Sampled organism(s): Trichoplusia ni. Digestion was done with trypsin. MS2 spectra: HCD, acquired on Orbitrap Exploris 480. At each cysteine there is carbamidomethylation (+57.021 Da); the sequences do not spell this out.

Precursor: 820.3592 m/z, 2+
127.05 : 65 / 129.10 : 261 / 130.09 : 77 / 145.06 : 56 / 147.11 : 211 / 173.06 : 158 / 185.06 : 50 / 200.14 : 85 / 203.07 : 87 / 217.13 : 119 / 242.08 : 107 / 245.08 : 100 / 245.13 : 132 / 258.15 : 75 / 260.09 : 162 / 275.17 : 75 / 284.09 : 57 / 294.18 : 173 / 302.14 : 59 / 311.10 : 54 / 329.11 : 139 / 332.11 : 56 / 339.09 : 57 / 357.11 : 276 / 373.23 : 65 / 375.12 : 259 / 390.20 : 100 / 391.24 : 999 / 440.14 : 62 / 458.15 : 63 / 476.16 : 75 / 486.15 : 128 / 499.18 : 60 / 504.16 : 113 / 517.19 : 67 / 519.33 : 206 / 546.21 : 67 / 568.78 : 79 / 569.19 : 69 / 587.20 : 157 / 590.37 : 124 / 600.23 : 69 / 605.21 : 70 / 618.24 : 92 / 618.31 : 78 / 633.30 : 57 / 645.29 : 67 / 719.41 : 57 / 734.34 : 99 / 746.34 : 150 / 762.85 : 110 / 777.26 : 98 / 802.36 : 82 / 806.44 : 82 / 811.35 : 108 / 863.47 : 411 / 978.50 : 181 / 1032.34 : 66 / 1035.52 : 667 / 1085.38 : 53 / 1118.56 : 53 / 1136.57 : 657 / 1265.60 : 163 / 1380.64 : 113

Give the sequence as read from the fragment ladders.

Charge 2+ and m/z 820.3592 put the neutral mass of the precursor at 1638.704 Da.

From a start of water plus a proton (19.018), the y ions read from the C-terminal end:
y1 147.11: +128.09 = K
y2 294.18: +147.07 = F
y3 391.24: +97.06 = P
y4 519.33: +128.09 = K
y5 590.37: +71.04 = A
y6 719.41: +129.04 = E
y7 806.44: +87.03 = S
y8 863.47: +57.03 = G
y9 978.50: +115.03 = D
y10 1035.52: +57.02 = G
y11 1136.57: +101.05 = T
y12 1265.60: +129.03 = E
y13 1380.64: +115.04 = D
Gap from the last y ion to MH+: 259.07 = a gap (residues unknown)

b series, read from the N-terminus, starting from a proton (1.007):
b2 173.06: +172.05 = tentatively D + G, order unknown
b3 260.09: +87.03 = S
b4 375.12: +115.03 = D
b5 504.16: +129.04 = E
b6 605.21: +101.05 = T
b8 777.26: +172.05 = tentatively D + G, order unknown

Sequence with mass gaps: (172.05 Da)SDETGDGSEAKPFK.

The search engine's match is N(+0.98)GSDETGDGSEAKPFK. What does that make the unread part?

The gap of 172.05 is N(+0.98)G, calculated 172.048.
Total: 1638.701 Da calculated, 1638.704 Da from the precursor.

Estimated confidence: 99%
Peaks accounted for:
mz,ion
129.10,y1-H2O
130.09,y1-NH3
145.06,a2
147.11,y1
173.06,b2
185.06,int SD-H2O
200.14,int AK
203.07,int SD
217.13,int PF-CO
242.08,b3-H2O
245.08,int DE
245.13,int PF
260.09,b3
294.18,y2
332.11,int SDE
357.11,b4-H2O
373.23,y3-H2O
375.12,b4
391.24,y3
476.16,a5
486.15,b5-H2O
504.16,b5
519.33,y4
568.78,y11++
587.20,b6-H2O
590.37,y5
605.21,b6
633.30,y12++
719.41,y6
734.34,y14++
762.85,y15++
777.26,b8
806.44,y7
811.35,precursor-H2O++
863.47,y8
978.50,y9
1032.34,b11-H2O
1035.52,y10
1118.56,y11-H2O
1136.57,y11
1265.60,y12
1380.64,y13